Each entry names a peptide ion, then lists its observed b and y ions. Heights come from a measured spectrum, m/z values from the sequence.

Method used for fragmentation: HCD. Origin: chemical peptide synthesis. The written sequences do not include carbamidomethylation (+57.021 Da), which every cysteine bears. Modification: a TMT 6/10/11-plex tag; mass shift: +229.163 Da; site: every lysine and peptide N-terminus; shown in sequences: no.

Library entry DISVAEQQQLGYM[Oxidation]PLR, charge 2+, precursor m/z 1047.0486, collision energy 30
175.119:333 y1
345.197:999 b1
385.256:333 y3
458.281:583 b2
545.313:583 b3
644.382:583 b4
715.419:416 b5
752.376:83 y6
844.461:416 b6
972.520:250 b7
1100.578:166 b8
1228.637:166 b9
1341.721:166 b10
1449.715:83 y12

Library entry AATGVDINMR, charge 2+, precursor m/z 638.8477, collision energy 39
175.119:380 y1
301.207:340 b1
306.159:90 y2
372.244:240 b2
420.202:60 y3
473.292:140 b3
530.314:230 b4
533.286:999 y4
629.382:170 b5
648.313:50 y5
744.409:919 b6
747.382:20 y6
804.403:80 y7
857.493:90 b7
905.451:100 y8
971.536:130 b8
976.488:160 y9
1102.576:70 b9

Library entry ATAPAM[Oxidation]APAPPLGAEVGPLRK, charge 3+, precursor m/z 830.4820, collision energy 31
301.207:100 b1
376.276:67 y1
400.271:33 y5^2
402.255:133 b2
449.805:166 y6^2
473.292:500 b3
641.382:133 b5
683.424:67 y11^2
731.951:999 y12^2
767.469:33 y13^2
788.417:100 b6
799.535:67 y5
815.996:400 y14^2
851.514:100 y15^2
859.455:233 b7
898.604:33 y6
1009.077:266 y18^2
1027.544:200 b9
1044.595:33 y19^2
1095.119:33 y20^2
1155.705:67 y9
1365.842:100 y11
1462.894:166 y12
1630.984:67 y14